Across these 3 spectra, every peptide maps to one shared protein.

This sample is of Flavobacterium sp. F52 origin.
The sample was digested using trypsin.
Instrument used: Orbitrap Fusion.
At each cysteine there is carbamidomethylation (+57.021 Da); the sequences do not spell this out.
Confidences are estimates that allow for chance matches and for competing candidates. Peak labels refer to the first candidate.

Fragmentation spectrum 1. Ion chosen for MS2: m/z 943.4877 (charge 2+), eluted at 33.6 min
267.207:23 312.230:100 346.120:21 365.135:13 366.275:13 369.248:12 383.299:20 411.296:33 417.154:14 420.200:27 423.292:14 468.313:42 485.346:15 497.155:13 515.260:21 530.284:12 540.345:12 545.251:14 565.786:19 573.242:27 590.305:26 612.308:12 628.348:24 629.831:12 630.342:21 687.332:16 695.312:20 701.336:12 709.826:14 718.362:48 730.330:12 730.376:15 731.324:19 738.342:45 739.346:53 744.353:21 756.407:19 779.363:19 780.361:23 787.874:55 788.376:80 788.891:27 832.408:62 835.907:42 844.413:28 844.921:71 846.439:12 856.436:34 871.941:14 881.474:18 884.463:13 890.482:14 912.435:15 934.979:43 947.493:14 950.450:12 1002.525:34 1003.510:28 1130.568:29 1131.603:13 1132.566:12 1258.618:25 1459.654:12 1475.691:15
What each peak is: 312.23 b3; 369.25 int. VIVG; 383.30 a4; 411.30 b4; 417.15 int. CGAQ; 420.20 y3; 468.31 b5; 565.79 y10²⁺; 590.31 y5; 628.35 b6; 629.83 y12²⁺; 701.34 y6-NH3; 709.83 y13²⁺; 718.36 y6; 738.34 y14²⁺; 756.41 b8; 779.36 y15-NH3²⁺; 787.87 y15²⁺; 788.38 y15²⁺ M+1; 832.41 y7; 835.91 y16-NH3²⁺; 844.41 y16²⁺; 884.46 b9; 934.98 precursor-NH3²⁺; 1002.53 y9; 1130.57 y10; 1258.62 y12; 1475.69 y14
Proposed peptides:
#1 VVIVGCGAQGLNQGLNMR | very high, 99%

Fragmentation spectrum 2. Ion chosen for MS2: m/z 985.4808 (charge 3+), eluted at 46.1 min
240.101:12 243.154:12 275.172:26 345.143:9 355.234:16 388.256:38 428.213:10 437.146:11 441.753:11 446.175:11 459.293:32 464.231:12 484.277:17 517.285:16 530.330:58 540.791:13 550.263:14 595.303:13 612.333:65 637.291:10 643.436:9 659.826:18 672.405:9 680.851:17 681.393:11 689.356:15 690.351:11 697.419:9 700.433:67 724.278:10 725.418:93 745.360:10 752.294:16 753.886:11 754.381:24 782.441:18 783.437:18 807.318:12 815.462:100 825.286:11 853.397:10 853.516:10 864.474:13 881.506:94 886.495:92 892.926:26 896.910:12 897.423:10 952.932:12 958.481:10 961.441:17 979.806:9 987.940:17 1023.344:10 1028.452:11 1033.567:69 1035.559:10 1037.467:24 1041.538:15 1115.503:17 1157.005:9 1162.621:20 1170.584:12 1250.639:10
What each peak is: 275.17 y3; 355.23 b3; 388.26 y4; 428.21 int. EQLG; 437.15 int. CEF; 459.29 y5; 484.28 b4; 517.29 y11²⁺; 530.33 y6; 595.30 b5-NH3; 612.33 b5; 689.36 y14²⁺; 697.42 a6; 700.43 y8; 725.42 b6; 745.36 y15-NH3²⁺; 782.44 b7; 783.44 b7 M+1; 815.46 y9; 853.52 a8; 864.47 b8-NH3; 881.51 b8; 886.50 y10; 892.93 y17²⁺; 979.81 precursor-NH3³⁺; 1028.45 y19-H2O²⁺; 1033.57 y11; 1037.47 y19²⁺; 1041.54 b9; 1115.50 y21²⁺; 1162.62 y12; 1170.58 b10
Proposed peptides:
#1 LQLEQLGVCEFMEQSEFADGIAALAGK | very high, 99%

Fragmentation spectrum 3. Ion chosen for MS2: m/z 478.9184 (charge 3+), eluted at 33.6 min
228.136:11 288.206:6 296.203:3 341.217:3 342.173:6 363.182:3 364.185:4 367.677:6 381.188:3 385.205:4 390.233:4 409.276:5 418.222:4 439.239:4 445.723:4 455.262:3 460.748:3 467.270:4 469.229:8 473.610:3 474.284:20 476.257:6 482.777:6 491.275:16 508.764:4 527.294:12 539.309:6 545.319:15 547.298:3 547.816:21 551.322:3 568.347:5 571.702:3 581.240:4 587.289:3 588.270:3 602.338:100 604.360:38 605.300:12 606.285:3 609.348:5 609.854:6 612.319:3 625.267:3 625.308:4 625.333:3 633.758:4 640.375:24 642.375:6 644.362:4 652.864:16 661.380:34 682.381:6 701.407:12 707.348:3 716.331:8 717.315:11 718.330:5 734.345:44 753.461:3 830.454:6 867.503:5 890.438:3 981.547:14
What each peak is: 288.21 y2; 363.18 b3; 367.68 b6²⁺; 445.72 b8²⁺; 469.23 int. PIEE; 474.28 y3; 476.26 b4; 545.32 y4; 587.29 b5-H2O; 588.27 b5-NH3; 602.34 y5; 605.30 b5; 701.41 y6; 716.33 b6-H2O; 717.32 b6-NH3; 734.35 b6; 830.45 y7; 890.44 b8
Proposed peptides:
#1 QHPIEEVGAWLR | very high, 99%
Probably mixed in: LNLLNNILHDKK (3+, m/z 478.95): 228.14 b2; 341.22 b3; 390.23 y3; 527.29 y4; 568.35 b5; 640.38 y5; 753.46 y6; 867.50 y7; 981.55 y8

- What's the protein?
  Ketol-acid reductoisomerase (NADP(+)) (ilvC, A0A444VYI4, Flavobacterium anhuiense).

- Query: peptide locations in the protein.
  LQLEQLGVCEFMEQSEFADGIAALAGK (12-38), VVIVGCGAQGLNQGLNMR (40-57), QHPIEEVGAWLR (468-479).

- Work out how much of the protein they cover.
  57/489 residues (12%).